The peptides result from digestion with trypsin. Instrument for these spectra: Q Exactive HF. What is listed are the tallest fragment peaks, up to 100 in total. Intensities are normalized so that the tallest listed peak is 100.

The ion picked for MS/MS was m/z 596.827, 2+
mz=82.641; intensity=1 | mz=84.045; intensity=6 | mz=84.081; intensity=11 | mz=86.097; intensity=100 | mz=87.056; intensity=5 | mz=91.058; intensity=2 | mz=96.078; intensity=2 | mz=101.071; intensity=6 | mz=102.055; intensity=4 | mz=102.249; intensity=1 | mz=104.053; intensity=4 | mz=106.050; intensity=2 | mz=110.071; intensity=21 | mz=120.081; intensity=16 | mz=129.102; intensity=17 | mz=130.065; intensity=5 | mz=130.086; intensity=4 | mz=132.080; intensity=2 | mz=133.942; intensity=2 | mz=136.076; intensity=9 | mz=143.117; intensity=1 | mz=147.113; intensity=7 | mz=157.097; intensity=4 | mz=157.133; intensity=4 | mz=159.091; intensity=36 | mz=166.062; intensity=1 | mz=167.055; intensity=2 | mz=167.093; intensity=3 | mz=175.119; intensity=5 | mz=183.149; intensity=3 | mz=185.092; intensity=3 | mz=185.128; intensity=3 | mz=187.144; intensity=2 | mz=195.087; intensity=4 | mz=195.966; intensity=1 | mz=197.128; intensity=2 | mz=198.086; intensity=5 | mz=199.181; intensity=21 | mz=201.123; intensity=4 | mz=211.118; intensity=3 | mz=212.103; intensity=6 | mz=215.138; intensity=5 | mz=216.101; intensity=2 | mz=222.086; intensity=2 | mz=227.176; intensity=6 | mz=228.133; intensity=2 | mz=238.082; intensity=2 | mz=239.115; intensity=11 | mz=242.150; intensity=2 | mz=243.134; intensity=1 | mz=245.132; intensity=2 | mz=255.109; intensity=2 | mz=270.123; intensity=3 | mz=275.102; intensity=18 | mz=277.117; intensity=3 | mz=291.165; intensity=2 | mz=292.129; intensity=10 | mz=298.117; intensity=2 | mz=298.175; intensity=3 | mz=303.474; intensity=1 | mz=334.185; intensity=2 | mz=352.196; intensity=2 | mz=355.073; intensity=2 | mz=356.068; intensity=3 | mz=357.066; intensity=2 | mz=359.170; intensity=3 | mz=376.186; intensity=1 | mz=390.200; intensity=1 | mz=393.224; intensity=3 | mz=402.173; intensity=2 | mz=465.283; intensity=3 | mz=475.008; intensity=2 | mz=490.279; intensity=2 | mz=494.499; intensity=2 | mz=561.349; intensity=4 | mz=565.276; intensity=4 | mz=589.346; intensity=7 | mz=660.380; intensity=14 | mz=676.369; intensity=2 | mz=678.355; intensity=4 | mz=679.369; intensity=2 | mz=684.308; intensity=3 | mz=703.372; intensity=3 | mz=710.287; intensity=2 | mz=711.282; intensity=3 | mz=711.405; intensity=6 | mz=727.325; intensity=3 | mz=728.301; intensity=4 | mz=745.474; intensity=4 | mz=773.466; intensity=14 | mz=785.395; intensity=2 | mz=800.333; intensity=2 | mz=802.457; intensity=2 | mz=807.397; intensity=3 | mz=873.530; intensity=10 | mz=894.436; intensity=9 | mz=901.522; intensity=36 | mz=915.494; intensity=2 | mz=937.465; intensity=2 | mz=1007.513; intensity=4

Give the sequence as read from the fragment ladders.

With m/z 596.827 and charge 2+, the precursor has a neutral mass of 1191.639 Da.

y series, read from the C-terminus, beginning at water plus a proton (19.018):
y1 106.050: +87.032 = S
y2 292.129: +186.079 = W
y 703.372: +411.243 = a gap, left open
y 802.457: +99.085 = V
Mass difference, last y ion to MH+: 390.19 = a gap, left open

b series from the N-terminal end, starting value H+ (1.007):
b 490.279: +489.272 = a gap, left open
b 589.346: +99.067 = V
b 660.380: +71.034 = A
b 773.466: +113.086 = L/I
b 901.522: +128.056 = Q
Subtracting water and the last b ion from MH+: 273.11 = a gap consistent with C(+57.02) + L/I, or S + W

Reading, N- to C-terminus: [390.19 Da]VVALQWS (unresolved stretches are given as masses). Read L as L or I.

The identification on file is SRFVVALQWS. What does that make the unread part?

390.19: SRF, 390.202 by calculation
Peptide mass: 1191.640 Da (calculated).

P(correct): 0.99
Matched peaks: 86.097 imm. L/I, 901.522 b8, 159.091 imm. W, 120.081 imm. F, 773.466 b7, 660.380 b6, 292.129 y2, 873.530 a8, 589.346 b5, 84.045 imm. Q-17, 101.071 imm. Q, 561.349 a5, 745.474 a7, 157.133 int(AL-28), 703.372 y6, 185.128 int(AL), 106.050 y1, 802.457 y7, 402.173 y3-18, 242.150 int(LQ), 490.279 b4